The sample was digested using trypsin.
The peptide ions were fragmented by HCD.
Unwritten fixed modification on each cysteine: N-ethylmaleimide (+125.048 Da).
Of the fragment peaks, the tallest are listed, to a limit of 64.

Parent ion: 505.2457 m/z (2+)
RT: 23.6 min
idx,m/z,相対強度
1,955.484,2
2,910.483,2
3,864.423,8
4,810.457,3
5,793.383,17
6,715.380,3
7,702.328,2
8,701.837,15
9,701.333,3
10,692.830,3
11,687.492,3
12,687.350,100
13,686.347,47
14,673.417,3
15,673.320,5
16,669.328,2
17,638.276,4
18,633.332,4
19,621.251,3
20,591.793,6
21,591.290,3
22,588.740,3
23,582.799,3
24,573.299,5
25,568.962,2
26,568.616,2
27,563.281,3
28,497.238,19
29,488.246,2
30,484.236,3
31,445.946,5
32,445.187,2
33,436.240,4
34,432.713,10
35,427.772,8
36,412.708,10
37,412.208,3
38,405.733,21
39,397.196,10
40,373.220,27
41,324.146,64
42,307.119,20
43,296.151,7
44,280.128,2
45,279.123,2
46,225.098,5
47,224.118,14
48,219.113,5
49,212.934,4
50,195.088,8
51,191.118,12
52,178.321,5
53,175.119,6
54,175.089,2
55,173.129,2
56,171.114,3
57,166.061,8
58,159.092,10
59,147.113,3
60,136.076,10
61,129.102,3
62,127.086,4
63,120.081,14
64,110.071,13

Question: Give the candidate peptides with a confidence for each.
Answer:
1. WHPTDPTR, strong

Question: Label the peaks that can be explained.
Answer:
imm H 110.07
imm W 159.09
y1 175.12
a2 296.15
b2 324.15
y3 373.22
y7(2+) 412.21
y4 488.25
y6 686.35

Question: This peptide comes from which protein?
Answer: methylated diphthine methylhydrolase (AAT19DRAFT_16680, A0A2T0A496, Rhodotorula toruloides), residues 351 to 358; the same sequence is also encoded elsewhere (other genes: 2).

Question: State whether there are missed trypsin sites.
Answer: No, none.

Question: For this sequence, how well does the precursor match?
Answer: The theoretical value, m/z 505.2461, yields a relative error of -0.9 ppm.